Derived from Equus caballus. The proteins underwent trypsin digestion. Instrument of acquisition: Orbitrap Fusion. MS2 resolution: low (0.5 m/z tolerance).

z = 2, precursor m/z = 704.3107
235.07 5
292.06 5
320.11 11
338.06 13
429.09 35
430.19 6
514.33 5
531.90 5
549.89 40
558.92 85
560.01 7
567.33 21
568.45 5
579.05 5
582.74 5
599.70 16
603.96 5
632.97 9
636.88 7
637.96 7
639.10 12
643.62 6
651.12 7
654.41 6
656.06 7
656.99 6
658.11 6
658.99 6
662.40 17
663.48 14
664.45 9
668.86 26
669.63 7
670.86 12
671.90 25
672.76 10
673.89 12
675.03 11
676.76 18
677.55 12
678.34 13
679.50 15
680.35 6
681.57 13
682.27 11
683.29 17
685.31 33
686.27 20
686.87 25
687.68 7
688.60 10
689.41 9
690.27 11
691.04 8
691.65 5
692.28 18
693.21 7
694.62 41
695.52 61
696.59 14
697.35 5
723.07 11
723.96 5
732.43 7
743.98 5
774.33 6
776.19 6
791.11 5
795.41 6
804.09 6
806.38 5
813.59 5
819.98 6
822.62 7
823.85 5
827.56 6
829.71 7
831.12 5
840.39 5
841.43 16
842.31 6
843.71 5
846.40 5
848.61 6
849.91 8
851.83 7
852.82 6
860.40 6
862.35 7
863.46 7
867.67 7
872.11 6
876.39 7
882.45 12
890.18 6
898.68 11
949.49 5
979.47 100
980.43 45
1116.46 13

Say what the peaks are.
567.33 y5, 682.27 y6 +D, 795.41 y7 +I, 882.45 y8 +S, 979.47 y9 +P, 1116.46 y10 +H, 558.92 y10(2+), 639.10 y11(2+) +C(+57.02), 292.06 b2 +MC(+57.02), 429.09 b3 +H, 841.43 b7, 549.89 y10-H2O(2+), 695.52 prec-H2O(2+), 430.19 b3+i, 568.45 y5+i, 842.31 b7+i, 980.43 y9+i

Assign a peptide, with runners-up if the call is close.
1) MC(+57.02)HPSIDGFTSR, probability 0.99

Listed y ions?
y5, y6, y7, y8, y9, y10 and y11.

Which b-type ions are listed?
b2, b3 and b7.

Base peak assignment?
That's y9 at m/z 979.47, in other words the last 9 residues (PSIDGFTSR), charge 1+.